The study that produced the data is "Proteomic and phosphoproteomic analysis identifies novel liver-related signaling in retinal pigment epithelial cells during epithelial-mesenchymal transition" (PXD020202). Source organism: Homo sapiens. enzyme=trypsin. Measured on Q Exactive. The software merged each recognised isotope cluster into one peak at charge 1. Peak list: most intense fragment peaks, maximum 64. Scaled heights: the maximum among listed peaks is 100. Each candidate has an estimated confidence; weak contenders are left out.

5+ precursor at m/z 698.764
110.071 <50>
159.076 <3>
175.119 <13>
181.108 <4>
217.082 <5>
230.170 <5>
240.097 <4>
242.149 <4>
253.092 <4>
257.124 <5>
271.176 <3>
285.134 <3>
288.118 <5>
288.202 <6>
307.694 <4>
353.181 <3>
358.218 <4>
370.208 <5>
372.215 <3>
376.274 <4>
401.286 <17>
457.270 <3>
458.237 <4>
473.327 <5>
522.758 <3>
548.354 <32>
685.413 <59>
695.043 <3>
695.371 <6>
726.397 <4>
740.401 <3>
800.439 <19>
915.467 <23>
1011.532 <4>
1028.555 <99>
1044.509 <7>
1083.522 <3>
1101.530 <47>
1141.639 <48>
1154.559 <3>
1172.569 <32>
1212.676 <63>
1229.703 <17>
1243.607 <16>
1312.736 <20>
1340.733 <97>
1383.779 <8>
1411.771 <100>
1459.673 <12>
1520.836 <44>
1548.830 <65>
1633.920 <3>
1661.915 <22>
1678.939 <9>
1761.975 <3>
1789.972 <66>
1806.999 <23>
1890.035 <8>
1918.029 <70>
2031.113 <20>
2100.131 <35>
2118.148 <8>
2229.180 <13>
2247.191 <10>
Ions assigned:
110.071  H immonium
175.119  y1
217.082  internal SE
230.170  tag ion
242.149  internal IQ
253.092  internal DH
257.124  internal QQ
271.176  y2-NH3
285.134  internal HF
288.118  internal SEA
288.202  y2
307.694  b3^2
370.208  internal IQQ
372.215  b4^2
401.286  y3
457.270  b6^2
458.237  y7^2
522.758  y8^2
548.354  y4
685.413  y5
726.397  b4-NH3
800.439  y6
915.467  y7
1011.532  b7-NH3
1028.555  b7
1044.509  y8
1083.522  y9-H2O
1101.530  y9
1141.639  b8
1154.559  y10-H2O
1172.569  y10
1212.676  b9
1243.607  y11
1312.736  a10
1340.733  b10
1383.779  a11
1411.771  b11
1459.673  y13
1520.836  a12
1548.830  b12
1633.920  a13
1661.915  b13
1761.975  a14
1789.972  b14
1890.035  a15
1918.029  b15
2031.113  b16
2100.131  b17-H2O
2118.148  b17
2229.180  b18-H2O
2247.191  b18
Potential peptides:
* [+229.1629]-RVEELGDLAQAHIQQLSEAAGEDDHFLIR: 99%
Theoretical neutral mass: 3488.7851 Da
Backbone bonds with an ion: 25 of 28
From protein: RAB7A-interacting MON1-CCZ1 complex subunit 1 (RIMOC1, A6NDU8)
Position in protein: 11-39
Species: Homo sapiens
Precursor neutral mass: 3488.784 Da